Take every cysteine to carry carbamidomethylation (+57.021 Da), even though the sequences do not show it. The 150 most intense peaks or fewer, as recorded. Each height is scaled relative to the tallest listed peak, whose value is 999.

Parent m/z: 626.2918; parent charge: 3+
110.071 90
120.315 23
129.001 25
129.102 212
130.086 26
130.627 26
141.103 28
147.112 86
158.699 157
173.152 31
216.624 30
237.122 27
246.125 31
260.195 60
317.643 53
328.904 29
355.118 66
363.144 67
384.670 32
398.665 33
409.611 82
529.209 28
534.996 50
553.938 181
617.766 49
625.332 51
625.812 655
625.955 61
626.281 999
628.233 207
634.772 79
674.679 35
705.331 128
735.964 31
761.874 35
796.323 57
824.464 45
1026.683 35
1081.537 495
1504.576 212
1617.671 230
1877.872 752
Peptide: CGHLCPAPCHDQALIK
Probability: 99%
Precursor mass error: -0.4 ppm; Share of listed intensity explained: 40%; Bonds covered: 10 of 15; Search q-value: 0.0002; Organism: Homo sapiens
Marked peaks: 1081.537: y9, 1617.671: b14, 1504.576: b13, 129.102: y1-H2O, 628.233: b5, 553.938: y14+++, 705.331: y12++, 110.071: imm(H), 147.112: y1, 363.144: b6++, 355.118: b3, 260.195: y2, 796.323: b7, 824.464: y7, 761.874: y13++, 398.665: b7++, 130.086: y1-NH3

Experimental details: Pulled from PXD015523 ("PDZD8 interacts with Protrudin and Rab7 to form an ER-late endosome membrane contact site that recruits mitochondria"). Taxonomy: Homo sapiens. Experimental condition: strain: HCT116; material: cells; treatment: DSP crosslinking; extract: immunoprecipitation, on-bead tryptic digest. Protease: trypsin. Which instrument? Q Exactive Plus. Charge deconvolution was applied to those fragments whose charge was readable.